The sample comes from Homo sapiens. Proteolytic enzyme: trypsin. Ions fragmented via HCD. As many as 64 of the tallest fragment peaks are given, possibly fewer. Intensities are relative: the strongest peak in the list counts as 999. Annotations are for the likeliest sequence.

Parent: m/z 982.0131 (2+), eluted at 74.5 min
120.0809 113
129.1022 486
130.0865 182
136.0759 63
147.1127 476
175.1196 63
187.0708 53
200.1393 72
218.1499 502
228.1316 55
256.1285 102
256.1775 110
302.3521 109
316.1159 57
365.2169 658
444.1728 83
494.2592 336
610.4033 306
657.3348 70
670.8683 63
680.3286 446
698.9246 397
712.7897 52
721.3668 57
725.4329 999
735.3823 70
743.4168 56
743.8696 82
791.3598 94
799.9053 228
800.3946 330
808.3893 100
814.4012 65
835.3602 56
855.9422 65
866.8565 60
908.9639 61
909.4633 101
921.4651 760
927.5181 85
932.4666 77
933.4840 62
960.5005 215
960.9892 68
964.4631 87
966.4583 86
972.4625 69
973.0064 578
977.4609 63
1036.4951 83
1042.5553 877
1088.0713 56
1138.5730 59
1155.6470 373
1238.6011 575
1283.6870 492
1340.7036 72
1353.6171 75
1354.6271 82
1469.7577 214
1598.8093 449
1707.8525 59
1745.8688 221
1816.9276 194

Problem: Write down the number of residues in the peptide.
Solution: Length: 17 residues.

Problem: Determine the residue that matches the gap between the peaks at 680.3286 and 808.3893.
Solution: The residue matching the gap of 128.0607 is glutamine (Q), residue mass 128.0586.

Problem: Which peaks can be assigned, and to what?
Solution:
147.11  y1
218.15  y2
365.22  y3
494.26  y4
680.33  y6
808.39  y7
921.47  y8
1036.50  y9
1238.60  y11
1353.62  y12
1707.85  y15
932.47  y16++
256.18  b2
610.40  b5
725.43  b6
927.52  b8
1042.56  b9
1155.65  b10
1283.69  b11
1340.70  b12
670.87  b12++
1469.76  b13
735.38  b13++
1598.81  b14
799.91  b14++
1745.87  b15
1816.93  b16
908.96  b16++
129.10  y1-H2O
130.09  y1-NH3
200.14  y2-H2O
791.36  y7-NH3
973.01  precursor-H2O++
187.07  int(GE)
316.12  int(GEE)
444.17  int(QGEE)
120.08  imm F
909.46  b16++ M+1
1354.63  y12 M+1

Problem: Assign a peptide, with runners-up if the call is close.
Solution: VRQLLDTTDIQGEEFAK (99%)

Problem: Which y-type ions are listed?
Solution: y1, y2, y3, y4, y6, y7, y8, y9, y11, y12, y15 and y16.

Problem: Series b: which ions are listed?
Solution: b2, b5, b6, b8, b9, b10, b11, b12, b13, b14, b15 and b16.

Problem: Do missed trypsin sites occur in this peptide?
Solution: Missed cleavage count: 1; located after R2.

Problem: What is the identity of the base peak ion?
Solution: m/z 725.4329 is identified as b6, representing the first 6 residues (VRQLLD), charge 1+.